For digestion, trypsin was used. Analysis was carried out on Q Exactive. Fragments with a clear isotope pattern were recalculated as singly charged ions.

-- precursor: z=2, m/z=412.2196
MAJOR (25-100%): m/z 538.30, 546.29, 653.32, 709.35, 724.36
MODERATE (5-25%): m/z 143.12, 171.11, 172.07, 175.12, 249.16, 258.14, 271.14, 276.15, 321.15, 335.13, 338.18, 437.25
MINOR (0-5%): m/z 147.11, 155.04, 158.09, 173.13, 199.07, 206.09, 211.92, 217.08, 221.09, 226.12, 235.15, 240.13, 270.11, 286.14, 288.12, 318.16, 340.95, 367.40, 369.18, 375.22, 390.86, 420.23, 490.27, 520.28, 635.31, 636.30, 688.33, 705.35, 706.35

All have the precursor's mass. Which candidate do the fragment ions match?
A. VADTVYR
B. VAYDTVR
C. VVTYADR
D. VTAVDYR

Answer: A, VADTVYR.

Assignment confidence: secure, 99%
Fragment matches: 653.32 = y5, 724.36 = y6, 538.30 = y4, 143.12 = a2, 321.15 = y2-NH3, 171.11 = b2, 175.12 = y1, 338.18 = y2, 258.14 = a3, 437.25 = y3, 158.09 = y1-NH3, 635.31 = y5-H2O, 706.35 = y6-H2O, 217.08 = int(DT), 636.30 = y5-NH3, 286.14 = b3, 318.16 = y5-H2O^2, 270.11 = int(ADT-H2O), 420.23 = y3-NH3, 288.12 = int(ADT), 520.28 = y4-H2O, 369.18 = b4-H2O, 199.07 = int(DT-H2O)